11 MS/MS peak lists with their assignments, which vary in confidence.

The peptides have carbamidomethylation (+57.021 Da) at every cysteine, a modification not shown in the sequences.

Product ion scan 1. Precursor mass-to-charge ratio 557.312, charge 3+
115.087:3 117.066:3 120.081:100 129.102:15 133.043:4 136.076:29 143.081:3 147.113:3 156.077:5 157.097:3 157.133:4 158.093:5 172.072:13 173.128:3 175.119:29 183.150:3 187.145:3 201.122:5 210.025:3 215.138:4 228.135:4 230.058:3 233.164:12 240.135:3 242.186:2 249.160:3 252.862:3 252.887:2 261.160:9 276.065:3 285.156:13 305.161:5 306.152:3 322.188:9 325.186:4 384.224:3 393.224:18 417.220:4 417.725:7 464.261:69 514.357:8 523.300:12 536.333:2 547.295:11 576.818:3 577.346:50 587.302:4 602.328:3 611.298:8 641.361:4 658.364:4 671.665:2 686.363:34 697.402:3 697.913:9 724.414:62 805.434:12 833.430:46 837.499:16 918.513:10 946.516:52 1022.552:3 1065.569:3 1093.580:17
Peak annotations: 175.119 y_1 +R, 322.188 y_2 +F, 393.224 y_3 +A, 464.261 y_4 +A, 577.346 y_5 +L, 724.414 y_6 +F, 837.499 y_7 +L, 523.300 b_5, 686.363 b_6 +Y, 833.430 b_7 +F, 417.220 b_7²⁺, 946.516 b_8 +L, 1093.580 b_9 +F, 547.295 b_9²⁺, 158.093 y_1-NH3, 305.161 y_2-NH3, 658.364 a_6, 805.434 a_7, 115.087 int AA-CO, 143.081 int AA, 233.164 int FL-CO, 261.160 int FL, 120.081 imm(F), 136.076 imm(Y)
Shortlist: {"RPPTAYFLFLAAFR": "confident, 99%"}

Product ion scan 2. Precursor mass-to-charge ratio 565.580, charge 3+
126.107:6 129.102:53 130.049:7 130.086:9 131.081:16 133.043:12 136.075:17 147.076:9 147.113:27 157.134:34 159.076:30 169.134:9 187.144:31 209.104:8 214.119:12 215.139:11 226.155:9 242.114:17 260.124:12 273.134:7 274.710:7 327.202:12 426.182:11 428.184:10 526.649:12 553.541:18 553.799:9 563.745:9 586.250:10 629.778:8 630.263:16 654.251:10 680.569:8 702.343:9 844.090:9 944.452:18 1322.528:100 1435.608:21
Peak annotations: 147.113 y_1 +K, 1322.528 y_10, 1435.608 y_11 +I, 159.076 b_2 +TG, 260.124 b_3 +T, 129.102 y_1-H2O, 130.086 y_1-NH3, 242.114 b_3-H2O, 131.081 a_2, 187.144 int TI-CO, 215.139 int TI, 133.043 imm(C(cam)), 136.075 imm(Y)
Shortlist: {"TGTISTYEHCHNM[Oxidation]K": "probable, 85%"}

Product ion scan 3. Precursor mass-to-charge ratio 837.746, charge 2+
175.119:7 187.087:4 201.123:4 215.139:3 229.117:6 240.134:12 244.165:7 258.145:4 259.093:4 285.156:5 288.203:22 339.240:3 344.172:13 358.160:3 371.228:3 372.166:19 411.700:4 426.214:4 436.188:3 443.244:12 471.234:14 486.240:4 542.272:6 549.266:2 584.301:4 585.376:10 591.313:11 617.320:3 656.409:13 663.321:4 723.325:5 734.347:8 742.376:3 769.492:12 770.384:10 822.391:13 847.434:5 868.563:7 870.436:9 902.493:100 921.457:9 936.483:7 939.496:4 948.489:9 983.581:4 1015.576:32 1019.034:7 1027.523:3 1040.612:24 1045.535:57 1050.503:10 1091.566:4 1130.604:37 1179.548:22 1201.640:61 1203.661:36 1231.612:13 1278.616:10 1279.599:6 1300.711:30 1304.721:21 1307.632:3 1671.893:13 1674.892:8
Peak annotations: none made
Shortlist: no peptide assigned

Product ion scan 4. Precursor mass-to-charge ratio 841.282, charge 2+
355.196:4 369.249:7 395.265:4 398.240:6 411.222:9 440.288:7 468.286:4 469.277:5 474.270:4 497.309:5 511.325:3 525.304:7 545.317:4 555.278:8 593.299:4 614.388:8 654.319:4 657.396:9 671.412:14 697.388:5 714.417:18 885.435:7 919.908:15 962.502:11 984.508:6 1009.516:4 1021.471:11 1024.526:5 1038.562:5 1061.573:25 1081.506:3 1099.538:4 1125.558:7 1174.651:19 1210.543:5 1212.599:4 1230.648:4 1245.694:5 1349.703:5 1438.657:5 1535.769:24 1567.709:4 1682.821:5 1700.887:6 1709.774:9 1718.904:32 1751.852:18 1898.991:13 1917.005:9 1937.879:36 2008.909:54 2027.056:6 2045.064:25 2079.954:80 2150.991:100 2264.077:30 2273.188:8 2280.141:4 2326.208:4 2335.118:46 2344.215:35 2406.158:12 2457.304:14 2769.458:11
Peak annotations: none made
Shortlist: none found

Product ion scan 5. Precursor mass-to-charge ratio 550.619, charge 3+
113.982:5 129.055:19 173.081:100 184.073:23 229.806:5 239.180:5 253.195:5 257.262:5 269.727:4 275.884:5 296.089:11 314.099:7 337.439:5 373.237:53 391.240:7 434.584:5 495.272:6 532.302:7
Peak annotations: none made
Shortlist: unassigned

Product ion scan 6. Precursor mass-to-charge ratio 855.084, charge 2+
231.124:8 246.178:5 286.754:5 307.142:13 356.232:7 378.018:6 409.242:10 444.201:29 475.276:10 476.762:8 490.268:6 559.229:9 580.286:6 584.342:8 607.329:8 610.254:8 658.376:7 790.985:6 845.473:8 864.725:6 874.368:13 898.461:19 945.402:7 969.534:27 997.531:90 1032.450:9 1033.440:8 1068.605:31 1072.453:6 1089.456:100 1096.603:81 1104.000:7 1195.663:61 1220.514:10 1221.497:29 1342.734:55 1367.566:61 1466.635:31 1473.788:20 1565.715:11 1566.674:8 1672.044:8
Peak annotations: none made
Shortlist: no confident match

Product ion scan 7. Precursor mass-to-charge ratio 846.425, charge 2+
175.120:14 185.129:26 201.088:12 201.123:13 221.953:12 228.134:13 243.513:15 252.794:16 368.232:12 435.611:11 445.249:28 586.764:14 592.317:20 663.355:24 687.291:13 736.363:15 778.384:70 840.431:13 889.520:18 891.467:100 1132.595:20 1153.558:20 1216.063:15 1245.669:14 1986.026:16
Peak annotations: none made
Shortlist: no confident match

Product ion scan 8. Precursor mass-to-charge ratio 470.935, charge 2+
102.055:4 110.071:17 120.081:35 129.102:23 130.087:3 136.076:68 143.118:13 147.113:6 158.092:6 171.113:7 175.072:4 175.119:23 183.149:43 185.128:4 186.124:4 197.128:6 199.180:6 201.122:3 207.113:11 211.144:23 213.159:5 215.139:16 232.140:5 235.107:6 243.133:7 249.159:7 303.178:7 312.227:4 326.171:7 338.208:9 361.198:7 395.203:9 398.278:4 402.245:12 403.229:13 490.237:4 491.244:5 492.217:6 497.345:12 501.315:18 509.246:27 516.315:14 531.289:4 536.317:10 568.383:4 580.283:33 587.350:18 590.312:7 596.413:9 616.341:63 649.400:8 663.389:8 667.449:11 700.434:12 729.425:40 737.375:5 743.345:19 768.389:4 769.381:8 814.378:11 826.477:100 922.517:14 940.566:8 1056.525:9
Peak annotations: none made
Shortlist: unidentified

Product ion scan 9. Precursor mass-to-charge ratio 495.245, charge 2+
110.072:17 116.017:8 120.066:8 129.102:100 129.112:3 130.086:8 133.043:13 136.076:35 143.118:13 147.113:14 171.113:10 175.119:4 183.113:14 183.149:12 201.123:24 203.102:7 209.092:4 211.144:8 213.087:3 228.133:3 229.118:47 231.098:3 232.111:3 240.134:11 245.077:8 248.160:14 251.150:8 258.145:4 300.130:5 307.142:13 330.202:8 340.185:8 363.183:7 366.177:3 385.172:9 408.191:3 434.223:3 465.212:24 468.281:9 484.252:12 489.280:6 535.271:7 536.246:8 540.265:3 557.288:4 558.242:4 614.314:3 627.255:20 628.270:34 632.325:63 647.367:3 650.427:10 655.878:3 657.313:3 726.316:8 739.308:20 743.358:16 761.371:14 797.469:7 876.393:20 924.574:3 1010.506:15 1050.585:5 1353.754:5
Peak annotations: none made
Shortlist: no peptide assigned

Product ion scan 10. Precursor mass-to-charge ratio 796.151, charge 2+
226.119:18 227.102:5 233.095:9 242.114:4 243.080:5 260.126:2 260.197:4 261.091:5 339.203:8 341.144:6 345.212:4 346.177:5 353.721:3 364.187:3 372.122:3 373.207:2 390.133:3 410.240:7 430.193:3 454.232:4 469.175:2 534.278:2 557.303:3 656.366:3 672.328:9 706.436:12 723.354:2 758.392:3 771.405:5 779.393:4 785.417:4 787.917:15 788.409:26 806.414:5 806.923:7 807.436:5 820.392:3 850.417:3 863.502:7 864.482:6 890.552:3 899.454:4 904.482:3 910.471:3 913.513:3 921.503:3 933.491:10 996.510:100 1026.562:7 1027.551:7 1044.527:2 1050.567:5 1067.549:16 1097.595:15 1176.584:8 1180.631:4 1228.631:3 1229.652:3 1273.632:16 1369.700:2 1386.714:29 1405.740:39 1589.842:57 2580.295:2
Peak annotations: none made
Shortlist: unknown

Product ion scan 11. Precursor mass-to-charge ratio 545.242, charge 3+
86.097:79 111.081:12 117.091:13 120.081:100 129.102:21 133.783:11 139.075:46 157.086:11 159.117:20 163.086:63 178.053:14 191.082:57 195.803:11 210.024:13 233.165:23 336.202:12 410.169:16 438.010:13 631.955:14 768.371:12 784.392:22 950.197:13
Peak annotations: none made
Shortlist: no confident match

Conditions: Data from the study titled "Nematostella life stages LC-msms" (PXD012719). Sample from Nematostella vectensis. The study compares proteomes, especially toxin abundances, across life stages of the sea anemone Nematostella vectensis. Unfertilized eggs (4 replicates) were re-run separately from other stages to avoid carry-over of abundant adult toxins, and one adult female sample was re-run for comparability with the earlier dataset. Peptides were generated by digestion with trypsin. Which instrument? Q Exactive. Note that fragments of known charge are reported as if singly charged.